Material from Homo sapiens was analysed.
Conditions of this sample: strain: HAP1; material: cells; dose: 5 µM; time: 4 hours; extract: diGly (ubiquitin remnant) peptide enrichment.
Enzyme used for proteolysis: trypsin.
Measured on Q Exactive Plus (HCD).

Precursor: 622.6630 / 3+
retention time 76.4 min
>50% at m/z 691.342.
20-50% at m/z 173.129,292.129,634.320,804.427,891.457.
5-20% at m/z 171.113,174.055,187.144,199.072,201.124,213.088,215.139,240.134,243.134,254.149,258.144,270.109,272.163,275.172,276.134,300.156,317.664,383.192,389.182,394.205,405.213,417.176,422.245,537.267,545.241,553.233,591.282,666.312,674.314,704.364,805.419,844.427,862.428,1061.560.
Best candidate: TW(kyn)IEGLTGLSIGPDFQK, highly likely, 90%
Mods: oxidation to kynurenine on W2; Calculated monoisotopic mass: 1864.9571 Da; Precursor error: +5.4 ppm; Explained intensity: 88%; Bond coverage: 13 of 16; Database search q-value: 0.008; Protein match: Calponin-2 (CNN2, Q99439); Protein positions: 36-52; Measured neutral mass: 1864.967 Da
Fragment ions:
691.342  y6
292.129  b2
634.320  y5
173.129  int LS-CO
891.457  y8
804.427  y7
187.144  int LT-CO
422.245  y3
805.419  b7
258.144  y2-NH3
270.109  int GPD
275.172  y2
317.664  y5++
862.428  b8
300.156  int IEG
201.124  int LS
844.427  b8-H2O
704.364  b6
405.213  b3
215.139  int LT
537.267  y4
243.134  int IE
213.088  int PD
383.192  int IGPD
276.134  int FQ
591.282  b5
272.163  int GLT
674.314  y6-NH3
417.176  int GPDF
1061.560  y10
171.113  int GL
394.205  y7-NH3++
254.149  int GLT-H2O